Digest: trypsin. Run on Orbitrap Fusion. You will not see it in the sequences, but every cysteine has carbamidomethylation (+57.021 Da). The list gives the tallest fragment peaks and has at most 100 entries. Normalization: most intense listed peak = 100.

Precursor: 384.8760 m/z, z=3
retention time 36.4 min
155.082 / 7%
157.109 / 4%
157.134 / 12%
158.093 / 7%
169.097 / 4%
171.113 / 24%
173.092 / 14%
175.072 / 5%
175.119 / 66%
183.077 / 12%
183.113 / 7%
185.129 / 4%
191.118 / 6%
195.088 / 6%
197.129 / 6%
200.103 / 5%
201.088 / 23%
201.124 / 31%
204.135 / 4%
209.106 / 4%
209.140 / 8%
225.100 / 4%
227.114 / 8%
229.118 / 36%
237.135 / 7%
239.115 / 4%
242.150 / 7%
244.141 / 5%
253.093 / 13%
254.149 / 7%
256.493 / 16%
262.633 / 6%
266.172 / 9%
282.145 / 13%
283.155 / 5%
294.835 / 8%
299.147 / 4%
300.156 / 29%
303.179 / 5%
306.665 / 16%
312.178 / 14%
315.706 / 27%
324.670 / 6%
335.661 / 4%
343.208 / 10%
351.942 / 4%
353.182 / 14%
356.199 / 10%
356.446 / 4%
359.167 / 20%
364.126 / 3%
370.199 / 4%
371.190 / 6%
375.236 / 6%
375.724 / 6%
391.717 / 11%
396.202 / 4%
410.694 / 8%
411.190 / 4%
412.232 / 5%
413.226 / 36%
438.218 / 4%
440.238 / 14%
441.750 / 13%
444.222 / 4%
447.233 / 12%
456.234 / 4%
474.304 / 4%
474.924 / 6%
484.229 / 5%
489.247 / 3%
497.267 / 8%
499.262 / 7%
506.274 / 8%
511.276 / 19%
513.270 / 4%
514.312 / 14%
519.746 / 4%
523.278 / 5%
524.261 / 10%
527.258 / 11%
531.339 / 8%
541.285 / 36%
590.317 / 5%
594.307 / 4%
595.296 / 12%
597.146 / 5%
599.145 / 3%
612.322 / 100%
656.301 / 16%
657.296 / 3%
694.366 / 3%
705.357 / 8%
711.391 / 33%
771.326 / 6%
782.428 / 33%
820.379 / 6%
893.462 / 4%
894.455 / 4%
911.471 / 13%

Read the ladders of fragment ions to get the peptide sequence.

Precursor m/z 384.8760 at 3+ works out to 1151.606 Da neutral mass.

y series read C-terminus first; origin at water plus a proton (19.018):
y1 175.119: +156.101 = R
y2 312.178: +137.059 = H
y3 413.226: +101.048 = T
y4 541.285: +128.059 = Q
y5 612.322: +71.037 = A
y6 711.391: +99.069 = V
y7 782.428: +71.037 = A
y8 911.471: +129.043 = E
Gap between the last y ion and the whole peptide (MH+): 241.14 = a gap (could be L/I + Q, in either order)

b series, N-terminal end first, starting from the mass of a proton (1.007):
b 242.150: +241.143 = a gap (could be L/I + Q, in either order)
b 371.190: +129.040 = E

Putting the steps together: [241.143 Da]EAVAQTHR. This is not a full sequence.

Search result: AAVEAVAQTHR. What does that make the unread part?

241.143 = AAV (calculated 241.143)
The peptide's calculated mass is 1151.605 Da.

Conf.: very strong
Ions assigned:
y1	175.12
y2	312.18
y3	413.23
y4	541.29
y5	612.32
y5^2	306.67
y6	711.39
y6^2	356.20
y7	782.43
y7^2	391.72
y8	911.47
b3	242.15
b4	371.19
y1-H2O	157.11
y1-NH3	158.09
y3-NH3	396.20
y4-H2O	523.28
y4-NH3	524.26
y4-NH3^2	262.63
y5-H2O	594.31
y5-NH3	595.30
y6-NH3	694.37
y8-H2O	893.46
y8-H2O^2	447.23
b4-H2O	353.18
int. AV	171.11
int. EA-CO	173.09
int. EA-H2O	183.08
int. AQ	200.10
int. EA	201.09
int. VE-CO	201.12
int. VE	229.12
int. TH	239.12
int. AVE-H2O	282.15
int. AVE	300.16
Probably co-isolated: DSRPAEDHVSIRR (4+, m/z 385.20): b3 359.17, b5 527.26, y4 531.34, b6 656.30, b7 771.33